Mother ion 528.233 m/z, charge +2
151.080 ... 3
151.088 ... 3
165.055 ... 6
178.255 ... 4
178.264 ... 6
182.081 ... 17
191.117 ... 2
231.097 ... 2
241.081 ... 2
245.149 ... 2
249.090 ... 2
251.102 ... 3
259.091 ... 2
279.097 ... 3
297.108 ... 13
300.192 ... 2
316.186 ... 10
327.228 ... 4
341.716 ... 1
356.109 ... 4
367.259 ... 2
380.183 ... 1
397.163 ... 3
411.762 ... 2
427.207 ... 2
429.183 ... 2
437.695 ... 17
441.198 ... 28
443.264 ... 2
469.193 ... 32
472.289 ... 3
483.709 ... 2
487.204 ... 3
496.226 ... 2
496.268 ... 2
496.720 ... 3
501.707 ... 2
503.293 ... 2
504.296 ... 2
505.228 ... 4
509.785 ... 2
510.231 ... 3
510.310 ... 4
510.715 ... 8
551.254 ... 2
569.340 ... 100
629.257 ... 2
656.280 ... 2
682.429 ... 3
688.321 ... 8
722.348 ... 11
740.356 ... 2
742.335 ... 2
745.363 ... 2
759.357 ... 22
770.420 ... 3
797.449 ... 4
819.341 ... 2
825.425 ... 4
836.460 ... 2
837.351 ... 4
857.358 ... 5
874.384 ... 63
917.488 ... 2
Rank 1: AFAHFNADY
Match confidence: very strong, 99%
Not ruled out: -
Theoretical neutral mass: 1054.4508 Da; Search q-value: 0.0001
What each peak is: 182.081 = y1, 297.108 = y2, 629.257 = y5, 837.351 = y7, 427.207 = b4, 688.321 = b6, 759.357 = b7, 380.183 = b7^2+, 874.384 = b8, 437.695 = b8^2+, 279.097 = y2-H2O, 819.341 = y7-H2O, 483.709 = y8-H2O^2+, 742.335 = b7-NH3, 857.358 = b8-NH3, 429.183 = b8-NH3^2+, 191.117 = a2
Likely also present: EEDLPRPSI (2+), giving 259.091 = b2, 316.186 = y3, 472.289 = y4, 487.204 = b4, 569.340 = y5, 682.429 = y6, 740.356 = b6, 797.449 = y7

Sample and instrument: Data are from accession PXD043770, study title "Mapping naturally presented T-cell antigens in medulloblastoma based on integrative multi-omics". Sample origin: Homo sapiens. The workflow contained no protease digestion step. Setup: Orbitrap Fusion Lumos, CID.